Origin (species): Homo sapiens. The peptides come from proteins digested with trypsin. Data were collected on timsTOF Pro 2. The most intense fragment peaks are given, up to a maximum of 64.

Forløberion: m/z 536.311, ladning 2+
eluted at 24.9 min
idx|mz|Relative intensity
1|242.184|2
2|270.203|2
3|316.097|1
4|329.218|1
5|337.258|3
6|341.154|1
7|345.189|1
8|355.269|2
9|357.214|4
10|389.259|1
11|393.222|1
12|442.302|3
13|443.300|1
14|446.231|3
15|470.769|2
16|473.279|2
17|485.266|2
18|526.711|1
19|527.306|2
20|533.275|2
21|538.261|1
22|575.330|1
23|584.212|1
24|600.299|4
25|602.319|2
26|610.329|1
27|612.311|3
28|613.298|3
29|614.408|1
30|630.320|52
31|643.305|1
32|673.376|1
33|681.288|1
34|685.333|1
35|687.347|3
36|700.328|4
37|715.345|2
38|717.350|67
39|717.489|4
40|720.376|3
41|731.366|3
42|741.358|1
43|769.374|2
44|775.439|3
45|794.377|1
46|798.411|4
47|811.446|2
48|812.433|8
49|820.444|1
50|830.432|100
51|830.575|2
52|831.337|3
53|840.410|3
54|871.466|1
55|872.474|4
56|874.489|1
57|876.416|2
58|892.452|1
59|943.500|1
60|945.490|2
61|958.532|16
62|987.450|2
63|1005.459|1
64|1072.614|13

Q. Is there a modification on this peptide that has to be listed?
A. Negative.

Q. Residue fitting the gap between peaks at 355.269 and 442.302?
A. That is a gap of 87.033, so it matches serine (S) (residue mass 87.032).

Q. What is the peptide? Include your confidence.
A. LKLSPSPSSR
ID confidence: high

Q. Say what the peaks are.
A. 242.184 b2, 329.218 int(KLS), 337.258 b3-H2O, 355.269 b3, 442.302 b4, 446.231 y4, 470.769 y9-H2O++, 527.306 p-H2O++, 533.275 y5, 612.311 y6-H2O, 613.298 y6-NH3, 630.320 y6, 700.328 y7-NH3, 717.350 y7, 812.433 y8-H2O, 830.432 y8, 958.532 y9

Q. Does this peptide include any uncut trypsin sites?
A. 1 left uncut: after K2.

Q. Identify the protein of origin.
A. Lamin-B1 (LMNB1, P20700), residues 388 to 397 (other genes whose proteins hold it: 1).

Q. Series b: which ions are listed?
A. b2, b3 and b4.